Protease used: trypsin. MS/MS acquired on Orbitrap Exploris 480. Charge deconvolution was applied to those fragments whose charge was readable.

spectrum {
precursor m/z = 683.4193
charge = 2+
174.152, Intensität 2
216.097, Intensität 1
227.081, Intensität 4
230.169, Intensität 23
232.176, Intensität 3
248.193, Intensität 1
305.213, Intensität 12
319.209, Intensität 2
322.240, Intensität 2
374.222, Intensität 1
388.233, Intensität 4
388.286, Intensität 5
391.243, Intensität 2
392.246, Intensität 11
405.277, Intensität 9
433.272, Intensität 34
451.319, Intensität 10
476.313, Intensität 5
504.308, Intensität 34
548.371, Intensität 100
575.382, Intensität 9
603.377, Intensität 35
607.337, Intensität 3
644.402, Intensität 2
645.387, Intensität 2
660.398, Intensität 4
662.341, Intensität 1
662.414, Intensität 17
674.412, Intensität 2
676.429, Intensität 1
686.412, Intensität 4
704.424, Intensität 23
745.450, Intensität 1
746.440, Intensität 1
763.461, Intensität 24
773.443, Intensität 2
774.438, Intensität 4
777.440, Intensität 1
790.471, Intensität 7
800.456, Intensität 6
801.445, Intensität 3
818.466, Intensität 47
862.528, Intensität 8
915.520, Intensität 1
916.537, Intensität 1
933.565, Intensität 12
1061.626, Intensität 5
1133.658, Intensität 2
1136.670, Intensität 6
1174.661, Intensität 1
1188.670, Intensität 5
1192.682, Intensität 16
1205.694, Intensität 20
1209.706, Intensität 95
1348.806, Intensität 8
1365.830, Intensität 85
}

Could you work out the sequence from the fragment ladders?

The precursor ion at m/z 683.4193 carries charge 2+, so its neutral mass is 1364.824 Da.

The y series goes from the C-terminus, and its starting value is water plus a proton (19.018):
y1 451.319: +432.301 = K(+304.21)
y2 548.371: +97.052 = P
y3 662.414: +114.043 = N
y4 763.461: +101.047 = T
y5 862.528: +99.067 = V
y6 933.565: +71.037 = A
From the final y ion to the whole peptide (MH+): 432.27 = Q with the terminal +304.21

b series, reading in from the N-terminus, initial value a proton (1.007):
b1 433.272: +432.265 = Q with the terminal +304.21
b2 504.308: +71.036 = A
b3 603.377: +99.069 = V
b4 704.424: +101.047 = T
b5 818.466: +114.042 = N
b6 915.520: +97.054 = P
MH+ less water exceeds the last b ion by 432.30, corresponding to K(+304.21)

Answer: the peptide is [TMTpro]-QAVTNPK[TMTpro], with calculated mass 1364.827 Da.

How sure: firm
Fragment ions: 548.371 y2, 1365.830 precursor, 818.466 b5, 603.377 b3, 504.308 b2, 433.272 b1, 763.461 y4, 704.424 b4, 662.414 y3, 305.213 tag ion, 933.565 y6, 451.319 y1, 405.277 a1, 575.382 a3, 862.528 y5, 790.471 a5, 800.456 b5-H2O, 476.313 a2, 686.412 b4-H2O, 801.445 b5-NH3, 645.387 y3-NH3, 674.412 precursor-H2O^2, 644.402 y3-H2O, 915.520 b6, 746.440 y4-NH3, 676.429 a4, 745.450 y4-H2O, 216.097 int. TN, 916.537 y6-NH3